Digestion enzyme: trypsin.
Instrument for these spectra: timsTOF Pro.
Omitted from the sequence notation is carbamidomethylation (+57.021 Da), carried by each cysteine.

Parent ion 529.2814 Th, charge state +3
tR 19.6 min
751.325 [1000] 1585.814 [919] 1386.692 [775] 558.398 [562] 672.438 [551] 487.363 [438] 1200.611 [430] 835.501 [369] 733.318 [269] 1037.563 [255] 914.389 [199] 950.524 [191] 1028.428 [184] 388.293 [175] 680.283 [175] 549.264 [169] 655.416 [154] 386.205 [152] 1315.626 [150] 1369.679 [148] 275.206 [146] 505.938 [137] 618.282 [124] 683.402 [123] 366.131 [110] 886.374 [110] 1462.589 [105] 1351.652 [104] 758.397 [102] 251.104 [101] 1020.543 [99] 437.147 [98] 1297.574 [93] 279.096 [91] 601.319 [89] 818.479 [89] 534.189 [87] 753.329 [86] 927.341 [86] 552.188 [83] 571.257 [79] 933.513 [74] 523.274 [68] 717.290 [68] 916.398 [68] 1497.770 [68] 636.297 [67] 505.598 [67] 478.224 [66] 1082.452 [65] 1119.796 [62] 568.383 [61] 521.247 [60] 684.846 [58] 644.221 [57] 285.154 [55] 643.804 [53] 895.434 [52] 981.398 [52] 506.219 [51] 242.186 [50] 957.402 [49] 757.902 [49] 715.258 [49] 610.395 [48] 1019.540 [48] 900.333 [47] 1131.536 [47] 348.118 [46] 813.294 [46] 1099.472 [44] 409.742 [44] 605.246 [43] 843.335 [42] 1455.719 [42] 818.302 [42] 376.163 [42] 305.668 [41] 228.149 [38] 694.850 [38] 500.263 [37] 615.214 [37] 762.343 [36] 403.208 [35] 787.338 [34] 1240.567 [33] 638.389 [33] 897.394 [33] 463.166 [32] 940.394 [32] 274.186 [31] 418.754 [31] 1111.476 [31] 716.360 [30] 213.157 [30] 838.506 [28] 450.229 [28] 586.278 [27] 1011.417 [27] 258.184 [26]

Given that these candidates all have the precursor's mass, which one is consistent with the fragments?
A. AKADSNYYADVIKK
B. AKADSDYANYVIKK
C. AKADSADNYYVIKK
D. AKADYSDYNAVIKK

Best fit: D

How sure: 99%
Annotation:
m/z 751.33: b7
m/z 1585.81: precursor
m/z 1386.69: y12
m/z 558.40: y5
m/z 672.44: y6
m/z 487.36: y4
m/z 1200.61: y10
m/z 835.50: y7
m/z 733.32: b7-H2O
m/z 1037.56: y9
m/z 914.39: b8
m/z 950.52: y8
m/z 1028.43: b9
m/z 388.29: y3
m/z 549.26: b5
m/z 655.42: y6-NH3
m/z 386.21: b4
m/z 1369.68: y12-NH3
m/z 275.21: y2
m/z 618.28: b6-H2O
m/z 366.13: internal-DYS
m/z 251.10: internal-YS
m/z 1020.54: y9-NH3
m/z 279.10: internal-DY
m/z 818.48: y7-NH3
m/z 933.51: y8-NH3
m/z 523.27: precursor-H2O³⁺
m/z 1497.77: y13-NH3
m/z 636.30: b6
m/z 505.60: y13³⁺
m/z 1082.45: b10-NH3
m/z 684.85: y12-H2O²⁺
m/z 285.15: internal-NAV
m/z 242.19: internal-IK
m/z 757.90: y13²⁺
m/z 1019.54: y9-H2O
m/z 348.12: internal-DYS-H2O
m/z 1099.47: b10
m/z 409.74: y7-NH3²⁺
m/z 376.16: b7²⁺
m/z 1011.42: b9-NH3
m/z 258.18: y2-NH3